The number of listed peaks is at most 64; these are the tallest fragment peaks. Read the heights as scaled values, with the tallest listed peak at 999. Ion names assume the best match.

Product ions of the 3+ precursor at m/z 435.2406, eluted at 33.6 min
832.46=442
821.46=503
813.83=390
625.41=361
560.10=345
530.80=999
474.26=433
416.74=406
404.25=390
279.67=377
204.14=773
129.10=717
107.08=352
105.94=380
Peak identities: 204.14 -> y2 +GK; 832.46 -> y7; 416.74 -> y7(2+); 474.26 -> y8(2+) +D; 530.80 -> y9(2+) +L; 129.10 -> y1-H2O
Best candidate: SGVLDFLRPDGK 90%
Modified residues: none | Elemental formula: C58H94N16O18 | Monoisotopic mass: 1302.6932 Da | Error: +5.2 ppm | Matched intensity: 55% | Bond coverage: 4 of 11 | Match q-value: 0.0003 | Source protein: S-adenosylmethionine synthase (metK, A0A4P6HGM5) | Position in protein: 159-170 | Neutral mass: 1302.700 Da | Order not fixed by the main ion series: S1-V3, F6-D10, G11-K12

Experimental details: Sample details: material: cells; genotype: wild type; treatment: electron donor: methanol; dose: 20 mM; medium: sulfate basal medium with cobalt and vitamin B12; time: mid-exponential phase. Digestion was done with trypsin. MS/MS on Orbitrap Exploris 480, fragmentation by HCD.